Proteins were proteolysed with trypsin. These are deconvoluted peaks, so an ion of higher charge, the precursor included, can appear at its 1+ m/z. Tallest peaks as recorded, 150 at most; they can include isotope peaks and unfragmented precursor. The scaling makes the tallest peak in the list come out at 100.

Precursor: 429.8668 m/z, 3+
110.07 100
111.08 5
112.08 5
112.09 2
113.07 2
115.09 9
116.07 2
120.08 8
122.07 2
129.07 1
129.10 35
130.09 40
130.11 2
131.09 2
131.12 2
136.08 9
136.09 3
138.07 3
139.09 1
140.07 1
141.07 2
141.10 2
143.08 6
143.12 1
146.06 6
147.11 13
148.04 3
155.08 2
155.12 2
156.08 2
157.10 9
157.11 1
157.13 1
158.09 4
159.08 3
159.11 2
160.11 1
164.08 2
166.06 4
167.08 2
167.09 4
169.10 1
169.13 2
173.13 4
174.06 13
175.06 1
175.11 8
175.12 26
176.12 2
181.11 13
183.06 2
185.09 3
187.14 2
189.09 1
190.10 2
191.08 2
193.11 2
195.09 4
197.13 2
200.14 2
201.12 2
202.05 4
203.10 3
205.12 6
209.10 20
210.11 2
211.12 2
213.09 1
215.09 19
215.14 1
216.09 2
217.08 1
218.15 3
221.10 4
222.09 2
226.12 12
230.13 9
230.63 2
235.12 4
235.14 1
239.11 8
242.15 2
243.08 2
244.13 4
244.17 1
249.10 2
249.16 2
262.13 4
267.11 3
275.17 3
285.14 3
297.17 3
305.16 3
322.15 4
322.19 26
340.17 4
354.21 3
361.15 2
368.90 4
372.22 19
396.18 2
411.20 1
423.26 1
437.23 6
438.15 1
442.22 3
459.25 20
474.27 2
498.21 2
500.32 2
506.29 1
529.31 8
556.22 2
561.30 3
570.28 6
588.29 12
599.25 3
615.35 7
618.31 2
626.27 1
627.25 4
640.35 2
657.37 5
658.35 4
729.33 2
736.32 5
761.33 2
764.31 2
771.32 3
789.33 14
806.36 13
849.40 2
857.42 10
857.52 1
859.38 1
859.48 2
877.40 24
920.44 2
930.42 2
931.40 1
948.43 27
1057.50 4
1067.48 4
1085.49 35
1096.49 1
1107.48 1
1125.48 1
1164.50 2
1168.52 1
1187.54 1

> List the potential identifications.
TTHAAW[Dioxidation]EHFR
Confidence in the match: 90%

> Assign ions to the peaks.
Imm-H 110.07 | y8 1085.49 | y7 948.43 | y1 175.12 | y2 322.19 | y6 877.40 | y3 459.25 | int. HA 209.10 | y5-NH3 789.33 | int. HA-CO 181.11 | y5 806.36 | y4 588.29 | int. AA-CO 115.09 | y3++ 230.13 | a2 175.11 | Imm-F 120.08 | int. TH 239.11 | int. AA 143.08 | y4-H2O 570.28 | Imm-H isotope 111.08 | int. TH-H2O 221.10 | y8-H2O 1067.48 | y1-NH3 158.09 | b3-H2O 322.15 | b2 203.10 | y3-NH3 442.22 | int. HF 285.14 | b2-H2O 185.09 | y2-NH3 305.16 | Imm-R-NH3 112.09 | y3++ isotope 230.63 | int. AAW[Dioxidation] 361.15 | int. HAAW[Dioxidation] 498.21 | int. AW[Dioxidation]EH 556.22 | int. HA isotope 210.11 | int. TH-CO 211.12 | y7-H2O 930.42 | y1 isotope 176.12 | y1-H2O 157.11 | y6-H2O 859.38 | b4 411.20 | y7-NH3 931.40 | y9-H2O 1168.52

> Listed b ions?
b2 and b4.